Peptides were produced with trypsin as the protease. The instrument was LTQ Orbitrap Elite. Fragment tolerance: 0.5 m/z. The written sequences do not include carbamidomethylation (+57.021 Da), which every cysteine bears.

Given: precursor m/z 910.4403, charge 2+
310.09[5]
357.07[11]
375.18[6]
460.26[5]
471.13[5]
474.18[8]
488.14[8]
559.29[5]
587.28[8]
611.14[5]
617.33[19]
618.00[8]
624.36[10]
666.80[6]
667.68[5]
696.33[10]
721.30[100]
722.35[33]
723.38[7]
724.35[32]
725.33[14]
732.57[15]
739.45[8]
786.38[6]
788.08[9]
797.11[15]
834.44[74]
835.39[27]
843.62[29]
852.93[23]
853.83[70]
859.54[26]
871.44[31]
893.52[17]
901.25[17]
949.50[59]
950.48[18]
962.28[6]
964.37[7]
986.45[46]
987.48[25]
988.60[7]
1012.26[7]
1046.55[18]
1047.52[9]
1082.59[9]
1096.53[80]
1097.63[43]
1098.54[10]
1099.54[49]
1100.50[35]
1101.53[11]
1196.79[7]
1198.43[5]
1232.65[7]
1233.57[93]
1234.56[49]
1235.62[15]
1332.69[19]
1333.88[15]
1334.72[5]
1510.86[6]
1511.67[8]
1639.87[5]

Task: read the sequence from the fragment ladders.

The neutral mass is 1818.866 Da for the 2+ precursor at m/z 910.4403.

The y series is read from the C-terminus and starts from water plus a proton (19.018):
y2 310.09: +291.07 = a gap that may be C(+57.02) + M, or K/Q + Y (this step gives no order)
y ion 624.36: +314.27 = a gap that may be K/Q + W (this step gives no order)
y ion 721.30: +96.94 = P
y ion 834.44: +113.14 = L/I
y ion 949.50: +115.06 = D
y ion 1096.53: +147.03 = F
y ion 1233.57: +137.04 = H
y ion 1332.69: +99.12 = V
From the end of the y ladder to the whole peptide (MH+): 487.18 = a gap of unknown composition

Reading from the N-terminal end, the b series starts at a proton (1.007):
b ion 357.07: +356.06 = a gap of unknown composition
b ion 488.14: +131.07 = M
b ion 587.28: +99.14 = V
b ion 724.35: +137.07 = H
b ion 871.44: +147.09 = F
b ion 986.45: +115.01 = D
b ion 1099.54: +113.09 = L/I
b ion 1510.86: +411.32 = a gap of unknown composition
b ion 1639.87: +129.01 = E
What is left from the last b ion to MH+ less water: 161.99 = a gap of unknown composition

Reading, N- to C-terminus: [356.06]MVHFDLP[314.27]E[161.99] (unresolved stretches are given as masses). L stands for leucine or isoleucine, which have the same mass.

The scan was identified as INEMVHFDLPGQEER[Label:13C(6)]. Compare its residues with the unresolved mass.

- INE: calculated 356.170, observed 356.06
- GQE: calculated 314.123, observed 314.27
- R[Label:13C(6)]: calculated 162.121, observed 161.99
Its calculated mass is 1818.867 Da, and the precursor gives 1818.866.

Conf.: firm, 99%
Peak labels:
310.09	y2
357.07	b3
460.26	a4
471.13	b4-NH3
488.14	b4
559.29	a5
587.28	b5
617.33	y10++
624.36	y5
666.80	y11++
696.33	a6
721.30	y6
722.35	y6 M+1
724.35	b6
725.33	b6 M+1
732.57	y12++
788.08	y13-H2O++
797.11	y13++
834.44	y7
835.39	y7 M+1
853.83	y14++
871.44	b7
901.25	precursor-H2O++
949.50	y8
950.48	y8 M+1
986.45	b8
987.48	b8 M+1
1082.59	b9-NH3
1096.53	y9
1097.63	y9 M+1
1099.54	b9
1100.50	b9 M+1
1233.57	y10
1234.56	y10 M+1
1332.69	y11
1333.88	y11 M+1
1510.86	b13
1639.87	b14